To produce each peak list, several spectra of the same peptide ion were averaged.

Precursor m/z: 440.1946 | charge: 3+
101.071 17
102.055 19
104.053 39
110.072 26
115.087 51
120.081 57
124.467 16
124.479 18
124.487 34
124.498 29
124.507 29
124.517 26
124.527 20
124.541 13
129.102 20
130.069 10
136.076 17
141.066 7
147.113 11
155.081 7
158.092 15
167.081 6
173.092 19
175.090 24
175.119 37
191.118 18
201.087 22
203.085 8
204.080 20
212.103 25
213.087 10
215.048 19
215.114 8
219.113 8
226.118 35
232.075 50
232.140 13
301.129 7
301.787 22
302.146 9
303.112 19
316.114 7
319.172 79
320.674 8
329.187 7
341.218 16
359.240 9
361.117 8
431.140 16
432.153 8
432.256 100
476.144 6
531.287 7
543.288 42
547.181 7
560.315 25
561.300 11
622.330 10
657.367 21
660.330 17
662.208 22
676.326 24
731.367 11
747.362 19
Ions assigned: {"y1 +R": 175.119, "y2 +G": 232.140, "y3 +S": 319.172, "y4 +L": 432.256, "y5 +Q": 560.315, "y6 +P": 657.367, "y6^2": 329.187, "b2 +AC[+57.0215]": 232.075, "b3 +A": 303.112, "b4 +E": 432.153, "b5 +D": 547.181, "b6 +D": 662.208, "y1-NH3": 158.092, "y2-NH3": 215.114, "y3-NH3": 302.146, "y5-NH3": 543.288, "y6-NH3^2": 320.674, "a2": 204.080, "internal AED": 316.114, "internal C[+57.0215]AE": 361.117, "internal AEDD": 431.140, "internal C[+57.0215]AED": 476.144, "imm(Q)": 101.071, "imm(E)": 102.055}
Candidate peptides:
1. AC[+57.0215]AEDDPQLSGR (0.99)
PTMs: carbamidomethylation on C2
Intensity explained: 42%
Backbone bonds with an ion: 10 of 11
Species: Escherichia coli

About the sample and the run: The material is from Escherichia coli. Ion dissociation was performed by HCD.